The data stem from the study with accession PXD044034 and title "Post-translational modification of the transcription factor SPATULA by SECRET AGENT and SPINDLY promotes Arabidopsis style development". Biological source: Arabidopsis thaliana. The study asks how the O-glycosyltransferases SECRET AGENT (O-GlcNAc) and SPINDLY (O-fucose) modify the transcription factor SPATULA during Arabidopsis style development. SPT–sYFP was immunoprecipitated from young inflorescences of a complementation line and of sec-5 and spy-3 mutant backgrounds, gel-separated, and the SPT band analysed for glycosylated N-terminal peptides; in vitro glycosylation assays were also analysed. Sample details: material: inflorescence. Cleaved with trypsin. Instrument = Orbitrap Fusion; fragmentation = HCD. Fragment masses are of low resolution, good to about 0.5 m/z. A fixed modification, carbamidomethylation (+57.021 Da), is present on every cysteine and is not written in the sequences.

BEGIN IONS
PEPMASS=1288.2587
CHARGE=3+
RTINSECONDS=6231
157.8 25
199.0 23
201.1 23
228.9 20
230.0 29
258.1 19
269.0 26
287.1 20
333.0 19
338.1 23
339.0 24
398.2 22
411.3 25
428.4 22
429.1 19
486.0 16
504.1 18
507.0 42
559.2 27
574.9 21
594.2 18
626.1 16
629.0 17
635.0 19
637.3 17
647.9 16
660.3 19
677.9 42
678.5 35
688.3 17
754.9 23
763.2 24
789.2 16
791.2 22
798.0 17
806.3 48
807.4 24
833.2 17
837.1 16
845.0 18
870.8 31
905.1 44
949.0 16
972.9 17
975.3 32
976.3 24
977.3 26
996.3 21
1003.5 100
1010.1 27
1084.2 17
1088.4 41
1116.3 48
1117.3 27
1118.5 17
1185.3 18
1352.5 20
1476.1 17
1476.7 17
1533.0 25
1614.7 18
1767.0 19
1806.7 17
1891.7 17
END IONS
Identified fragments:
- 333.0: y3
- 507.0: y5
- 677.9: y7
- 806.3: y8
- 905.1: y9
- 791.2: b7
- 1003.5: b9
- 1116.3: b10
- 1891.7: b20
- 660.3: y7-H2O
- 789.2: y8-NH3
- 1806.7: y19-NH3
- 763.2: a7
- 975.3: a9
- 1088.4: a10
- 807.4: y8 isotope
- 1117.3: b10 isotope
Candidate sequences:
1) RVGDFSEVLIGGGSGSAAACFGFSGGGNNNNVQGNSSGTR picked at isotope +1 [85%]
Mods: only the fixed ones; Elemental formula: C158H245N53O59S; Backbone bonds with an ion: 9 of 39